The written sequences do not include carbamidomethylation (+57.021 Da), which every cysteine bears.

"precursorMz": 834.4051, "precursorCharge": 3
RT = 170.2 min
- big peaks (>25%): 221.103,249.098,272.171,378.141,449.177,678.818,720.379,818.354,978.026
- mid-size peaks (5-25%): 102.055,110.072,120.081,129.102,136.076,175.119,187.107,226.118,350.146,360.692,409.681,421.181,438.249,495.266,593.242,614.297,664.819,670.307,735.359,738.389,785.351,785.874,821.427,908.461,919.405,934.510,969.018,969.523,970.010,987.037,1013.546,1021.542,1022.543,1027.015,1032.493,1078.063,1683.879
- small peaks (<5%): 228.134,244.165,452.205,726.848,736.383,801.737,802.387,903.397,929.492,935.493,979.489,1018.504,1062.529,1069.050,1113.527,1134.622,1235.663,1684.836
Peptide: [-17.0265]-QHEAPSNRPLNELLTPQGPS[+79.9663]PR
Estimated confidence: near certain, 99%
Close rivals: n/a
Bond coverage: 12 of 21
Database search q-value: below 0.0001
Protein's organism: Homo sapiens
Measured neutral mass: 2500.193 Da
Residues whose order the peaks leave open: Q1-H2, P5-R8, P9-N11, P16-Q17, G18-S20
Assigned peaks: 378.14 is b(3) | 249.10 is b(2) | 449.18 is b(4) | 978.03 is y(18)-H3PO4 2+ | 272.17 is y(2) | 678.82 is b(12) 2+ | 221.10 is a(2) | 720.38 is y(7)-H3PO4 | 818.35 is y(7) | 1027.02 is y(18) 2+ | 735.36 is b(13) 2+ | 1013.55 is y(19)-H3PO4 2+ | 1078.06 is y(20)-H3PO4 2+ | 350.15 is a(3) | 409.68 is y(7) 2+ | 821.43 is y(8)-H3PO4 | 421.18 is a(4) | 919.41 is y(8) | 110.07 is imm H | 175.12 is y(1) | 360.69 is y(7)-H3PO4 2+ | 934.51 is y(9)-H3PO4 | 593.24 is y(5) | 614.30 is b(11) 2+ | 1032.49 is y(9) | 226.12 is internal PQ | 495.27 is y(5)-H3PO4 | 438.25 is y(4)-H3PO4 | 102.06 is imm E | 670.31 is b(12)-NH3 2+ | 228.13 is internal LN | 452.21 is b(8) 2+ | 929.49 is y(17)-H3PO4 2+ | 1062.53 is y(19) 2+ | 801.74 is precursor-H3PO4 3+ | 1018.50 is y(18)-NH3 2+ | 726.85 is b(13)-NH3 2+

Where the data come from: organism=Homo sapiens. Digest: trypsin. The peptide ions were fragmented by HCD; the mass spectrometer was Q Exactive Plus.